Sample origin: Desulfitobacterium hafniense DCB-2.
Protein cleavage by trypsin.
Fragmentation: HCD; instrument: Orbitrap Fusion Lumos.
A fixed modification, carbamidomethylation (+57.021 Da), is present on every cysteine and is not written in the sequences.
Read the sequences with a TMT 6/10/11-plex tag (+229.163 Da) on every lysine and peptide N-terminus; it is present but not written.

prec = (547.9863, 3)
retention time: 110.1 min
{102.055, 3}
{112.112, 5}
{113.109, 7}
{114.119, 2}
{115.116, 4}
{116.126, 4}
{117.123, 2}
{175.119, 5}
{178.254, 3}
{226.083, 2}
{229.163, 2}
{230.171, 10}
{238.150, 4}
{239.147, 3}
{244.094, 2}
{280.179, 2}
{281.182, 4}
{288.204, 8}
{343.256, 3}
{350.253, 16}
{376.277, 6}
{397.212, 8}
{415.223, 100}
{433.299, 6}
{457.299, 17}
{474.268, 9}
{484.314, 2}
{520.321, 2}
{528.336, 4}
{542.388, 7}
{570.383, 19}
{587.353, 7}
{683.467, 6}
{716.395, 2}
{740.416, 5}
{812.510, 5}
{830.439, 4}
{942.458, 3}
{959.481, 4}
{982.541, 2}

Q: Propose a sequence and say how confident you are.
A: INLLENELGEIR
Estimated confidence: near certain

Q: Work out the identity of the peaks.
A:
570.383: b3
457.299: b2
230.171: cleaved tag
474.268: y4
288.204: y2
542.388: a3
587.353: y5
683.467: b4
812.510: b5
175.119: y1
830.439: y7
959.481: y8
942.458: y8-NH3
102.055: imm(E)
343.256: b1
716.395: y6

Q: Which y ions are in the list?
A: y1, y2, y4, y5, y6, y7 and y8.

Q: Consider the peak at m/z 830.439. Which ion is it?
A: Identity of m/z 830.439: y7 - the last 7 residues (NELGEIR), charge 1+.

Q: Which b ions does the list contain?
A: b1, b2, b3, b4 and b5.

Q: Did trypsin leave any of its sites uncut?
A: It has none.